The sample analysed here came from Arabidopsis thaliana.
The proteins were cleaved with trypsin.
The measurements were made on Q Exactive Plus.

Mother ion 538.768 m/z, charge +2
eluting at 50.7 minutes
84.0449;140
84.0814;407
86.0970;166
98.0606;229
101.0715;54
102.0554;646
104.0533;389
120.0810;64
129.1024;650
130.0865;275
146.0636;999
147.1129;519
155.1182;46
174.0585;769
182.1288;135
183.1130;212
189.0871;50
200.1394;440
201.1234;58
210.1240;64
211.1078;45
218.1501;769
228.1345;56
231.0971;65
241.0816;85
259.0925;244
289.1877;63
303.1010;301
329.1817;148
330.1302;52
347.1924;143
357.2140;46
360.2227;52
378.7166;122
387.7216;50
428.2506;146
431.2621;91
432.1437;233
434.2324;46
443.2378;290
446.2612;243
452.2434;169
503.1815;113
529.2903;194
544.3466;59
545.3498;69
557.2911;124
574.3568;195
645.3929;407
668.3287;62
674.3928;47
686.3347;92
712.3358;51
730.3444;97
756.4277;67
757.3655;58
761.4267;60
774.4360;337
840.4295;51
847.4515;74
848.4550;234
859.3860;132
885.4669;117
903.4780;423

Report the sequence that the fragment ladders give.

In neutral form, the 2+ precursor at m/z 538.768 has a mass of 1075.521 Da.

Series: y; read from: C-terminus; start: water plus a proton (19.018):
y1 147.1129: +128.0951 = K
y2 218.1501: +71.0372 = A
y3 347.1924: +129.0423 = E
y4 446.2612: +99.0688 = V
y5 574.3568: +128.0956 = K
y6 645.3929: +71.0361 = A
y7 774.4360: +129.0431 = E
y8 903.4780: +129.0420 = E
Remaining mass between the last y ion and MH+: 173.05 = M with the terminal +42.01

b series, read from the N-terminus, beginning at a proton (1.007):
b1 174.0585: +173.0512 = M with the terminal +42.01
b2 303.1010: +129.0425 = E
b3 432.1437: +129.0427 = E
b4 503.1815: +71.0378 = A
b6 730.3444: +227.1629 = possibly K + V (order not shown)
b7 859.3860: +129.0416 = E
Last b ion to MH+ minus water: 199.13 = possibly A + K (order not shown)

Spectrum assigned to (ac)-MEEAKVEAK (calc. 1075.522 Da).

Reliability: 99%
Peak annotations:
147.11,y1
218.15,y2
347.19,y3
446.26,y4
574.36,y5
645.39,y6
774.44,y7
387.72,y7 2+
903.48,y8
452.24,y8 2+
174.06,b1
303.10,b2
432.14,b3
503.18,b4
730.34,b6
859.39,b7
129.10,y1-H2O
130.09,y1-NH3
200.14,y2-H2O
201.12,y2-NH3
329.18,y3-H2O
428.25,y4-H2O
756.43,y7-H2O
378.72,y7-H2O 2+
885.47,y8-H2O
443.24,y8-H2O 2+
712.34,b6-H2O
146.06,a1
231.10,internal EE-CO
241.08,internal EE-H2O
259.09,internal EE
330.13,internal EEA
357.21,internal KVE
84.04,imm(E-H2O)
84.08,imm(K-NH3)
102.06,imm(E)
104.05,imm(M)
Further peaks fit a co-eluting peptide: QVSSELAAAAK (2+, m/z 537.80): b2 228.13, y3 289.19, y4 360.22, y5 431.26, y6 544.35, y9 847.45